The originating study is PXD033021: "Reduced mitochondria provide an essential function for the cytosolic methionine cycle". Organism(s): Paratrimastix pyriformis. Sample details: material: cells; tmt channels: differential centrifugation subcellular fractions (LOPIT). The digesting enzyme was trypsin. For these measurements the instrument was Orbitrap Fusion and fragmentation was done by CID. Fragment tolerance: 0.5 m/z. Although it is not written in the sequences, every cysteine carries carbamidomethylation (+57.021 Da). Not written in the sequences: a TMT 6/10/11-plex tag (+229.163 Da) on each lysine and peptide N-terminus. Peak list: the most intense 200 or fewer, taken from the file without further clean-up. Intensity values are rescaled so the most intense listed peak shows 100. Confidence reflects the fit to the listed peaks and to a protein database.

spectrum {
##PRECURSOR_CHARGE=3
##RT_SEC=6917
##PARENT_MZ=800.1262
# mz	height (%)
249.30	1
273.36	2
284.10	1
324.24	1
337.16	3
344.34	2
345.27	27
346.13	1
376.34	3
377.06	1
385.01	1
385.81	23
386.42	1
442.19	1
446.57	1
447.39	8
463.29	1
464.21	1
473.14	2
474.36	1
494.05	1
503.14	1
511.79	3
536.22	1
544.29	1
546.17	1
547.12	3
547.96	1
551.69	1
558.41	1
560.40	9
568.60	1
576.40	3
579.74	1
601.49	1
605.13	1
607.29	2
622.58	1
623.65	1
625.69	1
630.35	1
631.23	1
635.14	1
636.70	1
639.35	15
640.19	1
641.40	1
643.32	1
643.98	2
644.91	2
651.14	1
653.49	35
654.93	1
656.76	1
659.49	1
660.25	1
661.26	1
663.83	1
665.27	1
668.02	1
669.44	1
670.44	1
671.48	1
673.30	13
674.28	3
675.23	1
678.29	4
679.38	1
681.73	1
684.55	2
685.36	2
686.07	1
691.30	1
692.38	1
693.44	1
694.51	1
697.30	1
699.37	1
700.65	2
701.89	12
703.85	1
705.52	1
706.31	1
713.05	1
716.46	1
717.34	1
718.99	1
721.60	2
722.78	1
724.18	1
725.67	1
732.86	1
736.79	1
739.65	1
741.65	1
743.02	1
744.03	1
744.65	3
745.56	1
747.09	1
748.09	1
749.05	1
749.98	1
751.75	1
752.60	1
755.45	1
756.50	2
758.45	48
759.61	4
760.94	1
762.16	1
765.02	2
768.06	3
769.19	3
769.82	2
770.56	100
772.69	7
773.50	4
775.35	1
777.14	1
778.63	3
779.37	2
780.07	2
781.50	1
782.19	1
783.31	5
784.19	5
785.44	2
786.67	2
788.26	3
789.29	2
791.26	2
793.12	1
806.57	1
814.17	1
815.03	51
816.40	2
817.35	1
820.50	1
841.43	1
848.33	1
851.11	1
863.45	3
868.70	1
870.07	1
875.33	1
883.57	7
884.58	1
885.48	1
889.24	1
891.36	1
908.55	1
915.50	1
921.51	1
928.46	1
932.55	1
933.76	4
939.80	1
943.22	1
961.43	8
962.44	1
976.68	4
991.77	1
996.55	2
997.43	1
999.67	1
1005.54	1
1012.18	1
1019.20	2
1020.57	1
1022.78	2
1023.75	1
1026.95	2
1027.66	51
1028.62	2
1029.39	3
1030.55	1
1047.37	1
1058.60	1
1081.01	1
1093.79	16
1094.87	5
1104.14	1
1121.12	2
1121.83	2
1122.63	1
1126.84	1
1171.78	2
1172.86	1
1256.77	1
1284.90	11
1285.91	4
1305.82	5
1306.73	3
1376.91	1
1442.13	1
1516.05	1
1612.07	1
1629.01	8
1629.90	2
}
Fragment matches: y1 376.34, y2 447.39, y3 576.40, y4 673.30, y5 770.56, y5++ 385.81, y6 883.57, y8 1093.79, y16++ 1027.66, b1 345.27, b8++ 560.40, b9 1305.82, b9++ 653.49, b10++ 701.89, b11++ 758.45, b12 1629.01, b12++ 815.03, b15++ 976.68, y4 iso1 674.28, y6 iso1 884.58, y8 iso1 1094.87, b9 iso1 1306.73, b12 iso1 1629.90
Likeliest peptide: DPRPNVNPWPLLPPEAK, 99%
Mods: only the fixed ones; Elemental formula: C106[13C]8H178N26[15N]2O28; Precursor error: -0.3 ppm; Matched intensity: 62%; Protein's organism: Paratrimastix pyriformis; Stretches of unproven order: P2-P8